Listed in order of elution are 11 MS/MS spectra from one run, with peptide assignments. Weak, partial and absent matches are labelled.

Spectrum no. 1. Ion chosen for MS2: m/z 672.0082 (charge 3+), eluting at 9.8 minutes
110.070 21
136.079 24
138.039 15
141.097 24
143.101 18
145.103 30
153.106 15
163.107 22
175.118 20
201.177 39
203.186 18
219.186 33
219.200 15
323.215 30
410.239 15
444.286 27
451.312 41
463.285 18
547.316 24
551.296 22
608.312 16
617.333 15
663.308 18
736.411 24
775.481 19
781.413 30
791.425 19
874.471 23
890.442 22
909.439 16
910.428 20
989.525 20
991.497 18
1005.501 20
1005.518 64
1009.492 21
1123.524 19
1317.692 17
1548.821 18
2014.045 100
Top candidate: (+304.21)-RLNSDDVETQ(+0.98)YAAAR
Est. probability: 75%
Alternative assignments: (+304.21)-RLNSDDVETQYAAAR via the M+1 peak 15%
Peak annotations (best match):
b6+ 1005.518
y5+ 551.296
y9+ 1009.492
y1+ 175.118
y8+ 910.428
b4+ 775.481
y6-NH3+ 663.308
y9-H2O+ 991.497
b8-H2O++ 608.312
b8++ 617.333

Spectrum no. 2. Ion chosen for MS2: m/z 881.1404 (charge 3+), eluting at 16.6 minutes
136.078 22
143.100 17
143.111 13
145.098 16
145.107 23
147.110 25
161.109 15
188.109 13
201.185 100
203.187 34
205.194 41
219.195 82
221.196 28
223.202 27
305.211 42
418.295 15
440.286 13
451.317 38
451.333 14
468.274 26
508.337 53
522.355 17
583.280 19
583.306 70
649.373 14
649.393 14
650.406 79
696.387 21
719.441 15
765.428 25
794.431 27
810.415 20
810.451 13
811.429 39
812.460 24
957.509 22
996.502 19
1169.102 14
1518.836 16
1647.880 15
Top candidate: (+304.21)-YDLNFK(+304.21)EENNN(+0.98)GAAK(+304.21) via the M+1 peak
Est. probability: 85%
Peak annotations:
y4+ 650.406
b2+ 583.306
tag ion 305.211
y1+ 451.317
b1+ 468.274
y5+ 765.428
b5+ 957.509
Y immonium 136.078
b3+ 696.387
b4+ 810.415
y2+ 522.355
b7+ 1518.836
b8+ 1647.880
a1+ 440.286

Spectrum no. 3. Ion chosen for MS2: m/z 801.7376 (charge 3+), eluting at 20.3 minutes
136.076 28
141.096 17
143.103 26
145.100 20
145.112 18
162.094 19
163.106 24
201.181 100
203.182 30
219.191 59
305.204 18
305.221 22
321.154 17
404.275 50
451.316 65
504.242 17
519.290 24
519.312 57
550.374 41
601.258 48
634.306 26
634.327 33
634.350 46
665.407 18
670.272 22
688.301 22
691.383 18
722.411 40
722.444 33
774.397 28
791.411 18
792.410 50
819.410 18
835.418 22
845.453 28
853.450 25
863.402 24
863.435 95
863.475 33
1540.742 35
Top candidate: (+304.21)-VDN(+0.98)GTAPPSGFDSMGDVK(+304.21)
Est. probability: 80%
Peak annotations:
b6+ 863.435
y1+ 451.316
b2+ 519.312
b5+ 792.410
b1+ 404.275
internal PPSGFD 601.258
y2+ 550.374
y12+ 1540.742
b3+ 634.327
y4+ 722.444
b5-H2O+ 774.397
y3+ 665.407

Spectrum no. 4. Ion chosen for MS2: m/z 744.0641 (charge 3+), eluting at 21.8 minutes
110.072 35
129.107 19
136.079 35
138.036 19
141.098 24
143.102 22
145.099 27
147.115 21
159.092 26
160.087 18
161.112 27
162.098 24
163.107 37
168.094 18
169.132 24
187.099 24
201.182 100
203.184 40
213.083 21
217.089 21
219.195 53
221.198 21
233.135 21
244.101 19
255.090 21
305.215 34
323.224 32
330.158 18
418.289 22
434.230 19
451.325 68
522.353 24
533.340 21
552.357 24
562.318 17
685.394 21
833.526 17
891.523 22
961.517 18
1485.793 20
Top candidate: (+304.21)-IAGTVSEDTC(+57.02)PLETK(+304.21) via the M+1 peak
Est. probability: 25%
Alternative assignments: (+304.21)-DINLRATEM(+15.99)QDTAK(+304.21) 5%
Peak annotations (best match):
y1+ 451.325
tag ion 305.215
y2+ 552.357
b1+ 418.289

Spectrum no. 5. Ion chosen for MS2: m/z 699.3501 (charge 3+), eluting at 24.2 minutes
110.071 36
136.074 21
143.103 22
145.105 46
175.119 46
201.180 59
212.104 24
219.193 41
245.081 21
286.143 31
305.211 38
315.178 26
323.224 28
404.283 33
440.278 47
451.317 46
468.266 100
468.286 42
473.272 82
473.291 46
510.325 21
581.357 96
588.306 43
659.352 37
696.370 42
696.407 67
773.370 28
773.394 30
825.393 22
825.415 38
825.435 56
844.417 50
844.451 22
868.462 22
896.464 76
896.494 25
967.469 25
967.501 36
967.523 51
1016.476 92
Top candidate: (+304.21)-YLN(+0.98)EAALGDANADAINR
Est. probability: 95%
Peak annotations:
b2+ 581.357
y10+ 1016.476
b5+ 896.464
b4+ 825.435
y8+ 844.417
a1+ 440.278
y1+ 175.119
y4+ 473.291
y5+ 588.306
tag ion 305.211
y6+ 659.352
b6+ 967.501
y5-NH3++ 286.143
y7+ 773.394
Y immonium 136.074

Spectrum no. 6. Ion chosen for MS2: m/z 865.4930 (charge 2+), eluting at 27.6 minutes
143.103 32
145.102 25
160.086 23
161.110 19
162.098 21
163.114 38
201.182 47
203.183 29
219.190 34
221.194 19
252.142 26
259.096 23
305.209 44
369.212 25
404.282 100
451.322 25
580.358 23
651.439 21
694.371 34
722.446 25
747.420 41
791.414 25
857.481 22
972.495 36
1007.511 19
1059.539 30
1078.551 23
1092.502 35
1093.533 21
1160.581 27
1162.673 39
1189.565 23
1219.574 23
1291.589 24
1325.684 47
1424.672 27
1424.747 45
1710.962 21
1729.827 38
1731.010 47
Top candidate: (+304.21)-VVEDEMASLK(+304.21) via the M+1 peak
Est. probability: 98%
Peak annotations:
b1+ 404.282
y9+ 1325.684
b4+ 747.420
y1+ 451.322
b7+ 1078.551
y3+ 651.439
b6+ 1007.511

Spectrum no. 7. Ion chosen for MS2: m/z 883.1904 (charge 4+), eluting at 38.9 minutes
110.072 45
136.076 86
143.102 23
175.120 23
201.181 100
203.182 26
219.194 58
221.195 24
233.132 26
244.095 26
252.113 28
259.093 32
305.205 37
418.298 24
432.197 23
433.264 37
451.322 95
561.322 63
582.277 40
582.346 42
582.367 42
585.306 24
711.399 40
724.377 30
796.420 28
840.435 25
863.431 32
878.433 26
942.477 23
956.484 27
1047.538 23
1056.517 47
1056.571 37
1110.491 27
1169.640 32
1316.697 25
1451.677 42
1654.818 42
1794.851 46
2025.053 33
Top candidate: (+304.21)-QQYAFNIFSHNASVLSN(+0.98)GYNEEEMK(+304.21)
Est. probability: 45%
Alternative assignments: (+304.21)-QQYAFNIFSHNASVLSNGYNEEEMK(+304.21) via the M+1 peak 35%; (+304.21)-QQYAFNIFSHNASVLSNGYN(+0.98)EEEMK(+304.21) 5%
Peak annotations (best match):
y1+ 451.322
Y immonium 136.076
b2+ 561.322
b13-H2O+ 1794.851
H immonium 110.072
b11+ 1654.818
y2+ 582.367
y3+ 711.399
b1+ 433.264
b15+ 2025.053
b7+ 1169.640
internal EE 259.093
b12++ 863.431
b14++ 956.484
b8+ 1316.697
y4+ 840.435
b16-H2O++ 1047.538

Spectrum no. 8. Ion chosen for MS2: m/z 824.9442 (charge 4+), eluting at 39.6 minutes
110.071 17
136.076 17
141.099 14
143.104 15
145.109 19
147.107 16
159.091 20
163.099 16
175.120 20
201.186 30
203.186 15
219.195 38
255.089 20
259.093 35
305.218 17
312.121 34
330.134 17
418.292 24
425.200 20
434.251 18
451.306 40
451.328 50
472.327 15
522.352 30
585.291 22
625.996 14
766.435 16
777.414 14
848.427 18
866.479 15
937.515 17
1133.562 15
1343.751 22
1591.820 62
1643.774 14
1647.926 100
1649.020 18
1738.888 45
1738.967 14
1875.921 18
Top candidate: (+304.21)-LQTSFGGDRIPDFHLLEQAEQSAK(+304.21) via the M+1 peak
Est. probability: 85%
Peak annotations:
b12+ 1591.820
b13+ 1738.888
y2+ 522.352
b1+ 418.292
H immonium 110.071
y6+ 937.515
y5+ 866.479

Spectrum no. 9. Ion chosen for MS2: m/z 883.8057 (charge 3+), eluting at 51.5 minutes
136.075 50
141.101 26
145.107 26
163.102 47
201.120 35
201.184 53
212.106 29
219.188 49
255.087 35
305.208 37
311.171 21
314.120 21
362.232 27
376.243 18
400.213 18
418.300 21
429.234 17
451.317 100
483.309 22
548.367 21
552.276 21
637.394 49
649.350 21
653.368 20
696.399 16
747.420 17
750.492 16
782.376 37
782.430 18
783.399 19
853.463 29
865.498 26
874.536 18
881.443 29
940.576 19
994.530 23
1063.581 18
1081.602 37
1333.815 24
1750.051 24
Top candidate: (+304.21)-GYQEVISPNVFNMDLWK(+304.21) via the M+1 peak
Est. probability: 50%
Alternative assignments: (+304.21)-GYQEVISPN(+0.98)VFNMDLWK(+304.21) 15%; (+304.21)-GYQEVISPNVFN(+0.98)MDLWK(+304.21) 5%
Peak annotations (best match):
y1+ 451.317
Y immonium 136.075
y2+ 637.394
b7+ 1081.602
b1+ 362.232
y4+ 865.498
internal PNV 311.171
b3+ 653.368
b7-H2O+ 1063.581
internal EVIS 429.234
y3+ 750.492

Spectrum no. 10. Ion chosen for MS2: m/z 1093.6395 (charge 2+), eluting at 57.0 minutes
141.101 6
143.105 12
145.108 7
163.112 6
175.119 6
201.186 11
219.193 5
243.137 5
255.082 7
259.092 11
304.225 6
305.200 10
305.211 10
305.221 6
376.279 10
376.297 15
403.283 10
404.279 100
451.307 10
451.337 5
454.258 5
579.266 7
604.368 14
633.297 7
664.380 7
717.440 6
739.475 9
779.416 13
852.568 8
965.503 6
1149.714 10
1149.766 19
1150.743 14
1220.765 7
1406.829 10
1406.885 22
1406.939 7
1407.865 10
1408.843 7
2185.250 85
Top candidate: (+304.21)-VPYDWAPSILPIQILR via the M+1 peak
Est. probability: 90%
Peak annotations:
b1+ 404.279
precursor+ 2185.250
b4+ 779.416
y12+ 1406.829
y10+ 1149.714
a1+ 376.279
tag ion 305.211
y6+ 739.475
y7+ 852.568
b3+ 664.380
y11+ 1220.765
y1+ 175.119
b5+ 965.503

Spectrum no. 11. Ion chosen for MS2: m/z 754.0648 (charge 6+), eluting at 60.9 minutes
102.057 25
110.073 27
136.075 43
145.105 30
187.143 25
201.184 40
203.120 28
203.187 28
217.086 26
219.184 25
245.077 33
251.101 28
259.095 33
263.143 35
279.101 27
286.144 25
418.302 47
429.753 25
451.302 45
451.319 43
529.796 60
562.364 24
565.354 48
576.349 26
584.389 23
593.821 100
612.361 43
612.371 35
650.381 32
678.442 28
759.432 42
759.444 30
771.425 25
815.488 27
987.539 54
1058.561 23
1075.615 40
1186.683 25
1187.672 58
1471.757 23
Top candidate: (+304.21)-IGHFVEAQILEAIGIDYVDESEVLTLADEDNHINK(+304.21) via the M+1 peak
Est. probability: 65%
Alternative assignments: (+304.21)-IGHFVEAQILEAIGIDYVDESEVLTLADEDN(+0.98)HINK(+304.21) 25%
Peak annotations (best match):
b8++ 593.821
b7++ 529.796
b6+ 987.539
y2+ 565.354
b1+ 418.302
Y immonium 136.075
y1+ 451.319
b3+ 612.371
b9++ 650.381
b4+ 759.444
y3+ 678.442
H immonium 110.073
y4+ 815.488
b11++ 771.425
b5++ 429.753
a3+ 584.389

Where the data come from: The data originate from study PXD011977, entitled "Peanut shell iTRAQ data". The sample is from Arachis hypogaea. Digested with trypsin. Which instrument? TripleTOF 5600.